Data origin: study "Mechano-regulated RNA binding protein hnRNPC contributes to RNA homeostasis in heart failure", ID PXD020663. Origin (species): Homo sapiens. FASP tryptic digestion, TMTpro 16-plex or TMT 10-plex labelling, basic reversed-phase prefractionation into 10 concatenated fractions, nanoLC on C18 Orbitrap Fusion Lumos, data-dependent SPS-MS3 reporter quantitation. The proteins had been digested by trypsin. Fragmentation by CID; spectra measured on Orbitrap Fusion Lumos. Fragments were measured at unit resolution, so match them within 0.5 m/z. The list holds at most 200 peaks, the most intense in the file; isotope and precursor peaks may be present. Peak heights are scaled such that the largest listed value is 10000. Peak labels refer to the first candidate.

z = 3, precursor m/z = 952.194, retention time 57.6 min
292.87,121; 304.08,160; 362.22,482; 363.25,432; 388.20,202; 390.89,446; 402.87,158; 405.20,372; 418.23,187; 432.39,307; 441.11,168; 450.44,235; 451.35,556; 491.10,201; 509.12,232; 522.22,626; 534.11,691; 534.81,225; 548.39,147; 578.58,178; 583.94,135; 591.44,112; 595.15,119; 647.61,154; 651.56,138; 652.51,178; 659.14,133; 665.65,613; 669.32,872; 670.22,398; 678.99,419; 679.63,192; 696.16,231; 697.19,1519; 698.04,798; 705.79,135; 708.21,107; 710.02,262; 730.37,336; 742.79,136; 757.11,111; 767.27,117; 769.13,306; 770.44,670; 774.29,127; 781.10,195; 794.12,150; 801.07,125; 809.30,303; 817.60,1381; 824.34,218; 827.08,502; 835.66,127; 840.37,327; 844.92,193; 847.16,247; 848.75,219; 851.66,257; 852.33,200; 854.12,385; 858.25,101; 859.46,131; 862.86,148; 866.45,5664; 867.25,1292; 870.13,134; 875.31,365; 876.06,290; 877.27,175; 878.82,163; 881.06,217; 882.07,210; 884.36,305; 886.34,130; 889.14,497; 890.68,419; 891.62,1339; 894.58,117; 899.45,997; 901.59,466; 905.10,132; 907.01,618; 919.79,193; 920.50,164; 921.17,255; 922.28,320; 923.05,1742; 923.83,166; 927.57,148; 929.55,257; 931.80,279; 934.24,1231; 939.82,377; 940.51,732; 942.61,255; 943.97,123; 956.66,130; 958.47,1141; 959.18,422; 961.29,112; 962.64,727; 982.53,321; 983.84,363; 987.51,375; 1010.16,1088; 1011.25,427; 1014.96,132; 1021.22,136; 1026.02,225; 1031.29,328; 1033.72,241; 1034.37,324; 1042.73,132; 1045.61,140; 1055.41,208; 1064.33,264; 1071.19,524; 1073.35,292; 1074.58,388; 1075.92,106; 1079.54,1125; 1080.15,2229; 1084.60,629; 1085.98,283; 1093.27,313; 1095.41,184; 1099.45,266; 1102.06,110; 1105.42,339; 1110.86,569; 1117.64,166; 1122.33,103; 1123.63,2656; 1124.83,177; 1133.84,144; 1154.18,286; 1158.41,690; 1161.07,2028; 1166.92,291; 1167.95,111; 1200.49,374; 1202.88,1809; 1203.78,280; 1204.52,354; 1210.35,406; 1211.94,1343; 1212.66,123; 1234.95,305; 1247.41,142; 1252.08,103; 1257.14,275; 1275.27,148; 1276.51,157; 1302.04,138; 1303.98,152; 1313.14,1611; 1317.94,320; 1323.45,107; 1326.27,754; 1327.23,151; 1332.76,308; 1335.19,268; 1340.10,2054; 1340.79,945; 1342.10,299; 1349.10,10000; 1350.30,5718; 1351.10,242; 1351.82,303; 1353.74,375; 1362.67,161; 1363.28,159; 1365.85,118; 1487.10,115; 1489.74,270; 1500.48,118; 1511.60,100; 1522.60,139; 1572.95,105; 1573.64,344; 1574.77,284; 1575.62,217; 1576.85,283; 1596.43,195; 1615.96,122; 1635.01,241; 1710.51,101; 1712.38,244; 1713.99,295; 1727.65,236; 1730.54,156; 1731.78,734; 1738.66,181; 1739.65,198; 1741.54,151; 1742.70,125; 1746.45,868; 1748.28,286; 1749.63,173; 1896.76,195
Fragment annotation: 451.35: y1 +K[TMTpro], 522.22: y2 +A, 669.32: y3 +F, 770.44: y4 +T, 958.47: y6 +ST, 1731.78: y10, 866.45: y10++, 923.05: y11++ +I, 987.51: y12++ +E, 1079.54: y14++ +PS, 1161.07: y15++ +Y, 1211.94: y16++ +T, 362.22: b1 +[TMTpro]-G, 534.11: b3 +AT, 697.19: b4 +Y, 1010.16: b7 +PSE, 1123.63: b8 +I, 827.08: b10++ +PK[TMTpro], 891.62: b11++ +E, 405.20: a2, 817.60: y9++ or b10-H2O++, 1202.88: b17++ or y16-H2O++, 670.22: y3 M+1, 698.04: b4 M+1, 1011.25: b7 M+1, 1124.83: b8 M+1
Best match: [TMTpro]-GATYPSEIPK[TMTpro]EDSTTFAK[TMTpro]
Probability correct: 0.99
PTMs: a TMTpro tag on the N-terminus, a TMTpro tag on K10 and a TMTpro tag on K18
Chemical formula: C110[13C]21H207N23[15N]6O40
Theoretical neutral mass: 2853.5582 Da
Explained intensity: 31%
Protein match: LIM domain only protein 7 (LMO7, Q8WWI1)
Organism: Homo sapiens